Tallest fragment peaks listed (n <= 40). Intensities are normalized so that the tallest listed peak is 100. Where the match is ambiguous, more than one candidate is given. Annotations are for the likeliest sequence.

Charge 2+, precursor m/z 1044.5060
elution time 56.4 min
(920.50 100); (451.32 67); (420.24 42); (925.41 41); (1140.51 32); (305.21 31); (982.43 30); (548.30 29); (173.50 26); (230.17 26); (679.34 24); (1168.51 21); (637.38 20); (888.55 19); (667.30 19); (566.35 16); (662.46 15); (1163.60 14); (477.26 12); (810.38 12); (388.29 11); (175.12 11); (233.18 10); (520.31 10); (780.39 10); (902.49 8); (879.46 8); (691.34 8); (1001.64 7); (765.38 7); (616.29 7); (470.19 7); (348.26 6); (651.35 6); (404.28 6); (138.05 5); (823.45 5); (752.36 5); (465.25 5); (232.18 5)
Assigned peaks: 305.21 cleaved tag | 420.24 b1 | 451.32 y1 | 470.19 internal PGEAD | 477.26 b2 | 520.31 a3 | 548.30 b3 | 566.35 y2 | 637.38 y3 | 651.35 a4 | 679.34 b4 | 810.38 b5 | 823.45 y5 | 902.49 y6-H2O | 920.50 y6 | 925.41 b6 | 982.43 b7 | 1140.51 a8 | 1163.60 y8 | 1168.51 b8
Rank 1: [TMTpro]-DGAMMDGWPGEADK[TMTpro]
Match confidence: 0.99
Monoisotopic mass: 2086.9949 Da
Error: +1.2 ppm
Intensity explained: 71%
Backbone bonds with an ion: 12 of 13
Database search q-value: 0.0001

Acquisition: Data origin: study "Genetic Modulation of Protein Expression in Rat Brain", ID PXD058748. The sample was prepared from Rattus norvegicus. Recorded for this sample: material: whole brain. Digestion of the proteins employed trypsin. Instrument: Orbitrap Fusion, HCD.